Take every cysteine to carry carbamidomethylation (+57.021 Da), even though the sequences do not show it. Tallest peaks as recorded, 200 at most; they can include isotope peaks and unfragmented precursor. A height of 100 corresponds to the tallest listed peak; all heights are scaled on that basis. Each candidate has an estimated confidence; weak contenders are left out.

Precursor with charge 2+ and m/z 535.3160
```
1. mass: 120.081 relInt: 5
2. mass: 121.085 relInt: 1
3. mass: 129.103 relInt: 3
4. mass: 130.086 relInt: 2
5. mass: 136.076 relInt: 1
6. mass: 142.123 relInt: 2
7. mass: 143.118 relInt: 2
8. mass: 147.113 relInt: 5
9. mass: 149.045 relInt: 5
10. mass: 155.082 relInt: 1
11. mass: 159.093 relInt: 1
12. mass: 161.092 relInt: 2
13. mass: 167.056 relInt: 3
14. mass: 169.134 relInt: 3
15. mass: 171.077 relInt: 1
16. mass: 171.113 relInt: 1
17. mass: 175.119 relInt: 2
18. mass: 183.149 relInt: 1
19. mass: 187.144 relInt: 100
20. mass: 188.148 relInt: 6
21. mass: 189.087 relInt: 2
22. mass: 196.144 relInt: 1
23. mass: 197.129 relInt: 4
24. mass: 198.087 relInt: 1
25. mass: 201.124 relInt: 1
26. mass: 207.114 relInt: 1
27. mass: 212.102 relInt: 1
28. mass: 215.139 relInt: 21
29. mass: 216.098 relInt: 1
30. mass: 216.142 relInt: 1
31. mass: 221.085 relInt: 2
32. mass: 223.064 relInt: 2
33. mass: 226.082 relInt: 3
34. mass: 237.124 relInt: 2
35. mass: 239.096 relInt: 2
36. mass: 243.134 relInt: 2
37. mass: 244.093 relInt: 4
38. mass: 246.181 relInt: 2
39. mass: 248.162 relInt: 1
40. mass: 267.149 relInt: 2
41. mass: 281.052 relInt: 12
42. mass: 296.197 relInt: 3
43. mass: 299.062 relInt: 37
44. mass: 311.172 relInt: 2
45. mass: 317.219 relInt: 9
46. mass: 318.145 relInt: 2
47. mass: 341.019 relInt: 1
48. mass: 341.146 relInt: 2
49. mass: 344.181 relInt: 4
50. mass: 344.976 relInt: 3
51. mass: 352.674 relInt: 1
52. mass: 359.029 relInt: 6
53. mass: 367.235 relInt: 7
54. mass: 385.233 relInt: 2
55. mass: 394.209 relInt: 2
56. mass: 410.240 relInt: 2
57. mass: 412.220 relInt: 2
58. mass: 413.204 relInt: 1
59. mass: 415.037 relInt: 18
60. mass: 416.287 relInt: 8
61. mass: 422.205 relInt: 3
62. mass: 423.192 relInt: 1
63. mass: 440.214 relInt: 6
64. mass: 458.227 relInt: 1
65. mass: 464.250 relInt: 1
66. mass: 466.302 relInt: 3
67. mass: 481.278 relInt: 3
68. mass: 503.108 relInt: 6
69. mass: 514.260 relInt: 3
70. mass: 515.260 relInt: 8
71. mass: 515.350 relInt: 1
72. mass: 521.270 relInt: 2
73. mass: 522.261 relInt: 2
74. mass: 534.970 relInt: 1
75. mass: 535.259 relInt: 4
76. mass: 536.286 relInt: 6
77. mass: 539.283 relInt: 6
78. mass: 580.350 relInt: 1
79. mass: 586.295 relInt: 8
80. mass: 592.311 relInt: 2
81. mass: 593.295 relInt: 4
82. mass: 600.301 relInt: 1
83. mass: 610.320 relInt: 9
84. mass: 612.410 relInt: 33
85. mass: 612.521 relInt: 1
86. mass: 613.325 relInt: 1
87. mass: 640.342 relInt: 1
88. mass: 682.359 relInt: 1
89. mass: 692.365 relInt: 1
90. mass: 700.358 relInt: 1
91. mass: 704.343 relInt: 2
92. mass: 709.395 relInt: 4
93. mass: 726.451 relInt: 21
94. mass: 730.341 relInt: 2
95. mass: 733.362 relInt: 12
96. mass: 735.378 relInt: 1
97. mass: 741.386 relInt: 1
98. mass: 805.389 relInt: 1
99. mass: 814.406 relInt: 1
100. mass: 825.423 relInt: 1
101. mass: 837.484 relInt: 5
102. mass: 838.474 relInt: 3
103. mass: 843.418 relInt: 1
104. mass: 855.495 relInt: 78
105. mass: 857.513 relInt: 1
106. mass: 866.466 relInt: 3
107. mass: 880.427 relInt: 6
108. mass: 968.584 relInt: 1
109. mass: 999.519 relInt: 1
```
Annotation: y_1-H2O 129.103; y_1-NH3 130.086; internal VA-CO 143.118; y_1 147.113; internal VA 171.113; a_2 187.144; a_2 iso1 188.148; b_2-H2O 197.129; internal NP 212.102; b_2 215.139; internal EN-CO 216.098; b_2 iso1 216.142; internal EN-H2O 226.082; internal IE 243.134; internal EN 244.093; y_2 246.181; internal PVV 296.197; internal NPV 311.172; y_3 317.219; internal ENP 341.146; b_3 344.181; internal PVVA 367.235; internal NPVV 410.240; y_4 416.287; b_4-H2O 440.214; b_4 458.227; internal PVVAV 466.302; y_5 515.350; y_6 612.410; y_7 726.451; y_8-H2O 837.484; y_8-NH3 838.474; y_8 855.495; y_9 968.584
Putative IDs:
1) TIENPVVAVK - 99%
Mods: none | Molecular formula: C48H84N12O15 | Theoretical neutral mass: 1068.6179 Da | Explained intensity: 60% | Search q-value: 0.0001 | Protein match: Carboxylic ester hydrolase (LOC113495333, A0A7E5VNR7) | Protein positions: 28-37 | Organism: Trichoplusia ni | Neutral mass: 1068.617 Da | Order taken from the database: none

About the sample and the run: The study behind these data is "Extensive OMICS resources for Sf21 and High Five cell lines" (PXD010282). Species listed for the study: Spodoptera frugiperda and Trichoplusia ni. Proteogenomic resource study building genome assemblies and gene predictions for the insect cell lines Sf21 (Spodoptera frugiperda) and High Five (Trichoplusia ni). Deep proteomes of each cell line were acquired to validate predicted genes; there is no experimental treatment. Enzymatic digestion was performed using trypsin. The software merged each recognised isotope cluster into one peak at charge 1.